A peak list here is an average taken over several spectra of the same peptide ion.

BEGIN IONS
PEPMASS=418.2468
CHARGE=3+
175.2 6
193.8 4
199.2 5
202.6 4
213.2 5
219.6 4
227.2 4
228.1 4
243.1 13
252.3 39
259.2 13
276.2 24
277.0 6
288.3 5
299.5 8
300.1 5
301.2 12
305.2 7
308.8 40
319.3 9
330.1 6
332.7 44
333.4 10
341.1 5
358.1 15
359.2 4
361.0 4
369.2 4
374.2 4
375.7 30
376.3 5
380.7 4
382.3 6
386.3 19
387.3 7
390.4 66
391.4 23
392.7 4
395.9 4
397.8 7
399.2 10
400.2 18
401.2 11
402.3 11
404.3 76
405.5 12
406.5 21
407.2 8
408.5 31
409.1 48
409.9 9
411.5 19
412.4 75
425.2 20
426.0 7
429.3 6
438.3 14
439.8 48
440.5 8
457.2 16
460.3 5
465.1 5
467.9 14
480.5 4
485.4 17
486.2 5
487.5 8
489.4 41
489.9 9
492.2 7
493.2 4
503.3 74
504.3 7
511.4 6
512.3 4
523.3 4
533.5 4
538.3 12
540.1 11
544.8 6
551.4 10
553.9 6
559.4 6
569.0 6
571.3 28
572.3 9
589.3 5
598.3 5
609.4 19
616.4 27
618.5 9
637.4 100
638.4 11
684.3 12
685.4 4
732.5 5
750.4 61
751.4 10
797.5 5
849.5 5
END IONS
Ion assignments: y1+ +R (175.2), y2+ +T (276.2), y3+ +Q (404.3), y4+ +V (503.3), y4++ (252.3), y5+ +I (616.4), y5++ (308.8), y8++ +TPV (457.2), b5+ (538.3), b6+ +V (637.4), b6++ (319.3), b7+ +I (750.4), b7++ (375.7), b8+ +V (849.5), b8++ (425.2), b9++ +Q (489.4), b10++ +T (540.1), y2-NH3+ (259.2), b7-H2O+ (732.5), precursor-H2O+++ (412.4), y4+ iso1 (504.3), b6+ iso1 (638.4), b7+ iso1 (751.4)
Plausible peptides: {"LPETPVIVQTR": "confident"}
Modified residues: none | Chemical formula: C56H97N15O17 | Monoisotopic mass: 1251.7187 Da | Backbone bonds with an ion: 7 of 10 | Stretches of unproven order: L1-E3, T4-P5

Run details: Sampled organism(s): Schizosaccharomyces pombe. Peptides were fragmented with CID. MS2 resolution: low (0.5 m/z tolerance).